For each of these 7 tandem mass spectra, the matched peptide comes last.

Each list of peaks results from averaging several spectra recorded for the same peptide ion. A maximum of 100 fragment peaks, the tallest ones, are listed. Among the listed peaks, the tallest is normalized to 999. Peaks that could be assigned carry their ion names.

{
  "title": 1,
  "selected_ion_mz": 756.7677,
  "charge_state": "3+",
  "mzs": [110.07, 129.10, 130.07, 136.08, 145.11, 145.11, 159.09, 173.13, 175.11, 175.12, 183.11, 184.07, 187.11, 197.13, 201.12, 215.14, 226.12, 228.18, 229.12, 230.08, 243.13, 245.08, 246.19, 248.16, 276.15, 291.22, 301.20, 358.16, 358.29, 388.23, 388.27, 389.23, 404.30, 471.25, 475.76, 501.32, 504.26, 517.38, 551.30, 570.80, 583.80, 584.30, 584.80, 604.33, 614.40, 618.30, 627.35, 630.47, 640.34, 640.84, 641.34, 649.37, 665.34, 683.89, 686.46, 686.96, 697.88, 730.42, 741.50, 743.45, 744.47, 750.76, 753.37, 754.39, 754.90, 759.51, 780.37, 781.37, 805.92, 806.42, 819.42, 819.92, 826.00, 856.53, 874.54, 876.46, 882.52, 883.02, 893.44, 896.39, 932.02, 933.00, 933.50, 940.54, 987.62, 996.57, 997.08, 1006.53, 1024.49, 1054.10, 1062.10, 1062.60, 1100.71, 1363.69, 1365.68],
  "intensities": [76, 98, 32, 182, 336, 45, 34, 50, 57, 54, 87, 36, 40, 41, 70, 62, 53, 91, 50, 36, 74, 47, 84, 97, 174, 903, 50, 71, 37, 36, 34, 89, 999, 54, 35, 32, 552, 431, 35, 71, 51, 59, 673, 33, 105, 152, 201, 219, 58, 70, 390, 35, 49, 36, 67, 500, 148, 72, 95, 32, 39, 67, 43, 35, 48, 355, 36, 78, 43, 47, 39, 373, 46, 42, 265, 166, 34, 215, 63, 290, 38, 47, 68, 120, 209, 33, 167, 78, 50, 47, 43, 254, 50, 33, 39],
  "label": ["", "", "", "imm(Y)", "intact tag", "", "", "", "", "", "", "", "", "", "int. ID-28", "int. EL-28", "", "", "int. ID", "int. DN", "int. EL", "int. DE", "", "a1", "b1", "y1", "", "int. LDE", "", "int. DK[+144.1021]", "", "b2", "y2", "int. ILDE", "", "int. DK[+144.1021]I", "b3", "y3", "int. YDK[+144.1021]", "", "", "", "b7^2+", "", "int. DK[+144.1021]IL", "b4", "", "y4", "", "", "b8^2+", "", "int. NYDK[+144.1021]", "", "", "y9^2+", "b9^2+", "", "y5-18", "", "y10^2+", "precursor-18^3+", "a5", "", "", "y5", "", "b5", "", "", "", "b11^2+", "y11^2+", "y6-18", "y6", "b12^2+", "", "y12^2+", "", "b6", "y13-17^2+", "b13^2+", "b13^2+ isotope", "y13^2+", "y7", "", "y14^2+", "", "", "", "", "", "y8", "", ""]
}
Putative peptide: [+144.1021]-MIDNYDK[+144.1021]ILDELILK[+144.1021] (prob. 0.99)
Modified residues: an iTRAQ 4-plex tag on the N-terminus, an iTRAQ 4-plex tag on K7 and an iTRAQ 4-plex tag on K15
Order not shown by the fragments: none

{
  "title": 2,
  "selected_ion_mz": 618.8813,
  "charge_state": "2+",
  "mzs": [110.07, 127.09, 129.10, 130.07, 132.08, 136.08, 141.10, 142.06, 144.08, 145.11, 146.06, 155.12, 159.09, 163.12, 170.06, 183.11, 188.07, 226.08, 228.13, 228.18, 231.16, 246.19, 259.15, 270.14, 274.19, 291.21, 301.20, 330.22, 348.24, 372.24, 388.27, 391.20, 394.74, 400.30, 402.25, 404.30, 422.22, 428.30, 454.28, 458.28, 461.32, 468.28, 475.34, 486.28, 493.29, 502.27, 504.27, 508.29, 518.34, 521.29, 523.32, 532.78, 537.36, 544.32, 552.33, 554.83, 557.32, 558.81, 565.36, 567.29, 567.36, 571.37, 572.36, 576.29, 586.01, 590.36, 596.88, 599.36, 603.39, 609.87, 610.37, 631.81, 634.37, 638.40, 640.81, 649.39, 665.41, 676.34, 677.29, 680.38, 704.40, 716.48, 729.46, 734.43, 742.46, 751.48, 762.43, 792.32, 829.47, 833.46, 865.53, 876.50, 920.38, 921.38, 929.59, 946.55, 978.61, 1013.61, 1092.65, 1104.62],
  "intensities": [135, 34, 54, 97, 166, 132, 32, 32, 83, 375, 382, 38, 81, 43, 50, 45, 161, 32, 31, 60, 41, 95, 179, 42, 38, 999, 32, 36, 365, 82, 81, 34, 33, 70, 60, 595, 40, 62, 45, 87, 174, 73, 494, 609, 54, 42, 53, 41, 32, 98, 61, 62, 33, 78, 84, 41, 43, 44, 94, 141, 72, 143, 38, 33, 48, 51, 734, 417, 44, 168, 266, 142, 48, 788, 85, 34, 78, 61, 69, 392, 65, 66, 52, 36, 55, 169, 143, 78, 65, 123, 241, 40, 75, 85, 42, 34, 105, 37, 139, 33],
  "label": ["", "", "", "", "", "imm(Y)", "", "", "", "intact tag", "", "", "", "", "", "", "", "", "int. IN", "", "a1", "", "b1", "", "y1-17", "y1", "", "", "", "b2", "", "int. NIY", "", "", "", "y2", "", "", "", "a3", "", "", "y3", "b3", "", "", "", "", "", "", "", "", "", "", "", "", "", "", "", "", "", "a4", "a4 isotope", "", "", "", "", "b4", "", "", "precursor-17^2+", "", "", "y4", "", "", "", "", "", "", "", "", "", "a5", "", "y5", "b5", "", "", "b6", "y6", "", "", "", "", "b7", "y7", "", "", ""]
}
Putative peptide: [+144.1021]-NINIYALK[+144.1021] (prob. 0.99)
Modified residues: an iTRAQ 4-plex tag on the N-terminus and an iTRAQ 4-plex tag on K8
Order not shown by the fragments: none

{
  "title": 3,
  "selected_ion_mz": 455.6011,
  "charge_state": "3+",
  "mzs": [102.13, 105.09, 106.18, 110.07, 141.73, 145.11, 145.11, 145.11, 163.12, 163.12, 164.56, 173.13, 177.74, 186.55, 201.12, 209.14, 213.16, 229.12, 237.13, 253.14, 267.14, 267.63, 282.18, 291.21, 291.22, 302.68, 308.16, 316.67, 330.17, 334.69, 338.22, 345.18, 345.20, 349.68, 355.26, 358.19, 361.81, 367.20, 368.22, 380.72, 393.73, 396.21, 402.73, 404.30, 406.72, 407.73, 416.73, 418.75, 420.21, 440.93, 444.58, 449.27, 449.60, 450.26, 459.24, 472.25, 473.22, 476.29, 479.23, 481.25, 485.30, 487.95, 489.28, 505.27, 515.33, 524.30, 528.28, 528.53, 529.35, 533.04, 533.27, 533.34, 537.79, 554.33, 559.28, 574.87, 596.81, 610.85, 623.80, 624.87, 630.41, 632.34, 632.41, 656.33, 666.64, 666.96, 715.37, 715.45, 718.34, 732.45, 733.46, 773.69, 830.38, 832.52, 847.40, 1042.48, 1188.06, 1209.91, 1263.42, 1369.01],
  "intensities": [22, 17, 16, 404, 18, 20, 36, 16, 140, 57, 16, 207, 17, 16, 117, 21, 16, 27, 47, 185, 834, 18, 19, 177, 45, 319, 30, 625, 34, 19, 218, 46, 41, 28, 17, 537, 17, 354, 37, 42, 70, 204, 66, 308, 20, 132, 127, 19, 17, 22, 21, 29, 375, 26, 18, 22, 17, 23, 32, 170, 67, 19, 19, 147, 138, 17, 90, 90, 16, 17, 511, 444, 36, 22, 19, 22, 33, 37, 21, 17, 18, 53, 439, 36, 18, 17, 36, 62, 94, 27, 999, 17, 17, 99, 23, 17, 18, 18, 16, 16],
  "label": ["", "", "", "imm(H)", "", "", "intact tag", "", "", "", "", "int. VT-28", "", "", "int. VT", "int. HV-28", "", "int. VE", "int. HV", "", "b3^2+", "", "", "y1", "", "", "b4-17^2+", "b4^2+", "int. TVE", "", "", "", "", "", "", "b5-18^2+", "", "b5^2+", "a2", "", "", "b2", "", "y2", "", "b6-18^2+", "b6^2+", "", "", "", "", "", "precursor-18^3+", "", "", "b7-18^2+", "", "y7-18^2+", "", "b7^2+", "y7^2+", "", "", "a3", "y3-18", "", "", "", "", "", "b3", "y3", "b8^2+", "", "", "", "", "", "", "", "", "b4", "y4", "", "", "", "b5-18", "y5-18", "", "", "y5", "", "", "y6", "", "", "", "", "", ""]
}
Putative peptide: [+144.1021]-NHHVTVELK[+144.1021] (prob. 0.99)
Modified residues: an iTRAQ 4-plex tag on the N-terminus and an iTRAQ 4-plex tag on K9
Order not shown by the fragments: N1-H2

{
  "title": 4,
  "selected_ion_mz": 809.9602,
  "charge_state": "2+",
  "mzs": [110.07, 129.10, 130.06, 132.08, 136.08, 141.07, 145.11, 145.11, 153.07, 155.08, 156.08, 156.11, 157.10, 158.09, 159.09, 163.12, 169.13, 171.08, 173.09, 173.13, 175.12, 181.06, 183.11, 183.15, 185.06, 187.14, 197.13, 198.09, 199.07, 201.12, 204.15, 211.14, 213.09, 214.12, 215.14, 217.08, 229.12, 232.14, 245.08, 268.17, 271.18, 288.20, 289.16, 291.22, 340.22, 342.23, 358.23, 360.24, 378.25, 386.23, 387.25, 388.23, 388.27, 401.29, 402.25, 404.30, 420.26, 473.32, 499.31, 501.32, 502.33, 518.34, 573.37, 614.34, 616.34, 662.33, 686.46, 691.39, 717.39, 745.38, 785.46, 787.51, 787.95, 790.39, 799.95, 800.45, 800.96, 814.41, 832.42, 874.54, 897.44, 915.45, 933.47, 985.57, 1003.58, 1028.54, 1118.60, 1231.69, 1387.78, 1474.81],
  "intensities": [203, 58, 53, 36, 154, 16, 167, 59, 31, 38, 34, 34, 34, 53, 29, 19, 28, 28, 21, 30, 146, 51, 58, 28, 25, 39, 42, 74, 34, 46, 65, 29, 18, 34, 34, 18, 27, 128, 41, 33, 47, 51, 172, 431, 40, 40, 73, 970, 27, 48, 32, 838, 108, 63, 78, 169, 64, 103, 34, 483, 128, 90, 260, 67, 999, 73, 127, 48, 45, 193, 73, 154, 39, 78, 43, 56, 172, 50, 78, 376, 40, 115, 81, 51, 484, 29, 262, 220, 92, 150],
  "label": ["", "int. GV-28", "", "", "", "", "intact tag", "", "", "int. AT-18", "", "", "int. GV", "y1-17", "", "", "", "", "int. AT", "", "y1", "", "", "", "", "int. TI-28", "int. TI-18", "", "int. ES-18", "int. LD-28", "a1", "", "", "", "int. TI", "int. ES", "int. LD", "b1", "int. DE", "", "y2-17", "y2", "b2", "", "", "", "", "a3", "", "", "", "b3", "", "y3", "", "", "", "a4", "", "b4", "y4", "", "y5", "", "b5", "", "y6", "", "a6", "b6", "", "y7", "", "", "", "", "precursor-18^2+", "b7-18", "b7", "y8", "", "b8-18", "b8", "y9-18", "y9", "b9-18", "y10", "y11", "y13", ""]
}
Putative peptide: [+144.1021]-SGVLDESTIATILR (prob. 0.99)
Modified residues: an iTRAQ 4-plex tag on the N-terminus
Order not shown by the fragments: none

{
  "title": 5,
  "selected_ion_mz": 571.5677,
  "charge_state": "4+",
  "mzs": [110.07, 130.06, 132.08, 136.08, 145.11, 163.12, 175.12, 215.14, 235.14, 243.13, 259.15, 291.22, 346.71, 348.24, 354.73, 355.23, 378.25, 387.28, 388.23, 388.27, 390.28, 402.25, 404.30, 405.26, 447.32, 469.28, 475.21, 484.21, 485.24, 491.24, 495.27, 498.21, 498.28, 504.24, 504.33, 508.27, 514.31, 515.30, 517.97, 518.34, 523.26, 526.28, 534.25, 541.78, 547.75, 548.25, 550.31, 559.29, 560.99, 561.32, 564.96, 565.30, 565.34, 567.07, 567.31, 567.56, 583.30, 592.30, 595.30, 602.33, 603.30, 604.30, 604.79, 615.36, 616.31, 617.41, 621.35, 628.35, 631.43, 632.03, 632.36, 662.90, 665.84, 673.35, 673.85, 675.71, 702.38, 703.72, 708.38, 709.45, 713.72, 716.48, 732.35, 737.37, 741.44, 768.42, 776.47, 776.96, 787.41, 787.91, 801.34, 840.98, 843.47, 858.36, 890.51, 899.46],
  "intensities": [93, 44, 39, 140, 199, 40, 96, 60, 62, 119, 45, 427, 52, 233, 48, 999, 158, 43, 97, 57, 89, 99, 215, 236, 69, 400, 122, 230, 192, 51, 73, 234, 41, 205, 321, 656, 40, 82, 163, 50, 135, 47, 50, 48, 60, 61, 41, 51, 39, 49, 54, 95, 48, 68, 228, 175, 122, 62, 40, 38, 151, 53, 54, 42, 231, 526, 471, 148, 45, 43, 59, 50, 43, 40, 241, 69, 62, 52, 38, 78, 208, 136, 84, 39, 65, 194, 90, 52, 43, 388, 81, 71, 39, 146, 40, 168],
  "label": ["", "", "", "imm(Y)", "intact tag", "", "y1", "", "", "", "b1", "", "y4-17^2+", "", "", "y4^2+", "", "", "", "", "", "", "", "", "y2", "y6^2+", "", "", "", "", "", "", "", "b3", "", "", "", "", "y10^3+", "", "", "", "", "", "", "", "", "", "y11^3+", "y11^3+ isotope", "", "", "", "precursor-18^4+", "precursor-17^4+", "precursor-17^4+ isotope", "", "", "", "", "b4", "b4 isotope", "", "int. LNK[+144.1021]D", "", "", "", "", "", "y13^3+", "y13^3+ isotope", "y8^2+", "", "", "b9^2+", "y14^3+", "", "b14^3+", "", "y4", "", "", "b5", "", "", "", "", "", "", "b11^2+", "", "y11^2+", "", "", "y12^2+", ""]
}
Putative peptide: [+144.1021]-NMNVELNK[+144.1021]DLDYVK[+144.1021]R (prob. 0.99)
Modified residues: an iTRAQ 4-plex tag on the N-terminus, an iTRAQ 4-plex tag on K8 and an iTRAQ 4-plex tag on K14
Order not shown by the fragments: L6-N7, K8-D9, L10-D11, Y12-V13

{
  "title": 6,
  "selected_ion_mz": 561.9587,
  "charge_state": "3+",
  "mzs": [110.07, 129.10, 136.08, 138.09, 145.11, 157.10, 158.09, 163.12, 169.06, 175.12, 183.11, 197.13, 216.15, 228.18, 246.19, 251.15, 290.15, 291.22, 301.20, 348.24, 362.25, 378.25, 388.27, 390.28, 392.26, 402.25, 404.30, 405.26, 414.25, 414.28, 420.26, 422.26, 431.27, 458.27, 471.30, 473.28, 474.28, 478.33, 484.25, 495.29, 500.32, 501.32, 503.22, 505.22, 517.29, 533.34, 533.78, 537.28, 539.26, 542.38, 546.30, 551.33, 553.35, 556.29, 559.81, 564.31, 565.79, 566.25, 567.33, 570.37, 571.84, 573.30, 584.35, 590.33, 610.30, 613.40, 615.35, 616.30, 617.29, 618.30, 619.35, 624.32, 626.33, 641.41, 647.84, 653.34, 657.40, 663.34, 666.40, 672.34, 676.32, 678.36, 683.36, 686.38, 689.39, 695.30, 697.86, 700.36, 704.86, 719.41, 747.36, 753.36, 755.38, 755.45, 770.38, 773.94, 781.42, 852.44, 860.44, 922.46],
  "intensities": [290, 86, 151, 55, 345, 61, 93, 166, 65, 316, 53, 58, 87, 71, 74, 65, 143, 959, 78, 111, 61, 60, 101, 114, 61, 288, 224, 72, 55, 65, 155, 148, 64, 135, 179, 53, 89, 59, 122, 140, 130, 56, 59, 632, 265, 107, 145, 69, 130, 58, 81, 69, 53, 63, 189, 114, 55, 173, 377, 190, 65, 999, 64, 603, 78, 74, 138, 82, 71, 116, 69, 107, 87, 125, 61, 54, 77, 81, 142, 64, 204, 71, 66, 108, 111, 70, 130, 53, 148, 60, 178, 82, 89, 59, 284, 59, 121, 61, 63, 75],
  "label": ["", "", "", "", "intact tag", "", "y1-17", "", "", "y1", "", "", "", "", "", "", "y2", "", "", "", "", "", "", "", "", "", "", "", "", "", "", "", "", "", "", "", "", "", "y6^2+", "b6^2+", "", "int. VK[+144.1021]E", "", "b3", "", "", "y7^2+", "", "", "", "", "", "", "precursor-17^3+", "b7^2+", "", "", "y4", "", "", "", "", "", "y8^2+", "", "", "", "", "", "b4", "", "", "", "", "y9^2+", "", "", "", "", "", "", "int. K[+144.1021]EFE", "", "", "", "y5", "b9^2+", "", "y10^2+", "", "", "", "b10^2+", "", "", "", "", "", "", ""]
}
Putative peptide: [+144.1021]-MNDIVK[+144.1021]EFEDR (prob. 0.99)
Modified residues: an iTRAQ 4-plex tag on the N-terminus and an iTRAQ 4-plex tag on K6
Order not shown by the fragments: F8-E9

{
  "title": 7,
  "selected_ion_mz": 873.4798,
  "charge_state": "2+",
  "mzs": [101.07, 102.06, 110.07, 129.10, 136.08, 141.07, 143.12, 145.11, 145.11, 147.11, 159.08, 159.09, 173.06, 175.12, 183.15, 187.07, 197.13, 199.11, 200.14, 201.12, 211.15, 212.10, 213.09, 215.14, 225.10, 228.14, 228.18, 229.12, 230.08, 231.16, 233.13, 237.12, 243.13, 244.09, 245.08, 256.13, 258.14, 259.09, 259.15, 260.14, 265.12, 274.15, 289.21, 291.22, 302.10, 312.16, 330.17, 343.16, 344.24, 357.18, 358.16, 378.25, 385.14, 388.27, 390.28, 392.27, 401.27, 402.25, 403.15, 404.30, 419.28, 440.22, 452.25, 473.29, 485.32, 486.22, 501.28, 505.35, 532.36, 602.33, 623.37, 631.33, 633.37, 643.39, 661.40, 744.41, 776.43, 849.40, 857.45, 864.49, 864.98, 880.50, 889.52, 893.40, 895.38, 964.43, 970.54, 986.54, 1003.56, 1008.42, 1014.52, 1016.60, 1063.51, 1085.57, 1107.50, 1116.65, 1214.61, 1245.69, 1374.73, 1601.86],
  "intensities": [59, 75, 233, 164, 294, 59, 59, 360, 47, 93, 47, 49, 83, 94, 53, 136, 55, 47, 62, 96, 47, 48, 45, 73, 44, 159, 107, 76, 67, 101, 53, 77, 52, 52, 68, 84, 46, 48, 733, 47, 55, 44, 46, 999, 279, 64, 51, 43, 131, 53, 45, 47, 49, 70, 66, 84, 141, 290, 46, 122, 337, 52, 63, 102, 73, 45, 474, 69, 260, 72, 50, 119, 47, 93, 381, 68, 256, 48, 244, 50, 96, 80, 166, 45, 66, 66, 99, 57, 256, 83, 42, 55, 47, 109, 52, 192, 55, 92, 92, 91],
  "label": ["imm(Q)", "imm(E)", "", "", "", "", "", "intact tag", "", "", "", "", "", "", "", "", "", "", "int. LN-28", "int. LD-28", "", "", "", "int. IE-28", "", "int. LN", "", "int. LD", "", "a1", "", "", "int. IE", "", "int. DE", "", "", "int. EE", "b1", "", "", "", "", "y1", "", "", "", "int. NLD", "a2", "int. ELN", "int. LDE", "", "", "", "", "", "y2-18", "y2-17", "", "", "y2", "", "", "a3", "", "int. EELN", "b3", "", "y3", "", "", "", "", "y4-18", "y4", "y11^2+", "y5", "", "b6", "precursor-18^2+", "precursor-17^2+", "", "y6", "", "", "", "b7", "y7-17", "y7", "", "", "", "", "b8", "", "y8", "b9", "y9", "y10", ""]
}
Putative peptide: [+144.1021]-NIEELNLDEIQK[+144.1021] (prob. 0.99)
Modified residues: an iTRAQ 4-plex tag on the N-terminus and an iTRAQ 4-plex tag on K12
Order not shown by the fragments: none

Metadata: The sample was sourced from Plasmodium falciparum. Frag. method: HCD.